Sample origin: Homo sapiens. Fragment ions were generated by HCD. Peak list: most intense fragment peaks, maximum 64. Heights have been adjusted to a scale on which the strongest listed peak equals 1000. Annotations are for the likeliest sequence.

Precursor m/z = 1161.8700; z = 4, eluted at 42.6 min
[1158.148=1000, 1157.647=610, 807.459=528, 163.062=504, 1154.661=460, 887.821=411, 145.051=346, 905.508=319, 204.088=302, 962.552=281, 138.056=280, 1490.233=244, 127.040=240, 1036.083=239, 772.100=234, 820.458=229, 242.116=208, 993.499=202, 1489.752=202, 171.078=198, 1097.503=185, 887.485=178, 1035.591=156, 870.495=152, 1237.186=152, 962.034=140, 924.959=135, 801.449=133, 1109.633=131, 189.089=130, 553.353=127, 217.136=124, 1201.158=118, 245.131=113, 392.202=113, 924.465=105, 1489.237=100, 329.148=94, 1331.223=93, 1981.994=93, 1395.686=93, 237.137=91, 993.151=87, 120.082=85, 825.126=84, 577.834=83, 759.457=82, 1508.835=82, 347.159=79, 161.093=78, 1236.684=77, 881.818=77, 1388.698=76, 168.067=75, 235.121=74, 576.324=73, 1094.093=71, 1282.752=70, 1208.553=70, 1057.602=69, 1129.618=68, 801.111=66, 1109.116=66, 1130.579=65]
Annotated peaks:
807.459 → y6
1057.602 → y8 +HI
1154.661 → y9 +P
577.834 → y9 2+
1282.752 → y10 +K
820.458 → y13 2+ +GYH
905.508 → y15 2+ +AV
1035.591 → y17 2+ +FL
1109.116 → y18 2+ +F
1157.647 → y19 2+ +P
772.100 → y19 3+
1201.158 → y20 2+ +S
801.111 → y20 3+
1236.684 → y21 2+ +A
887.485 → y23 3+ +TS
329.148 → internal EQA
347.159 → internal TSAS
392.202 → internal PFF
576.324 → internal PFFLA
120.082 → imm F
801.449 → y20 3+ M+1
887.821 → y23 3+ M+1
1158.148 → y19 2+ M+1
1237.186 → y21 2+ M+1
ID: PDKQSTEQAIQLLEKM[+15.9949]KTSASPFFLAVGYHKPHIPFRYPK - good, 90%
Mods: oxidation on M16
Elemental formula: C215H331N55O58S
Theoretical neutral mass: 4643.4363 Da
Share of listed intensity explained: 47%
Bonds covered: 12 of 39
Organism: Homo sapiens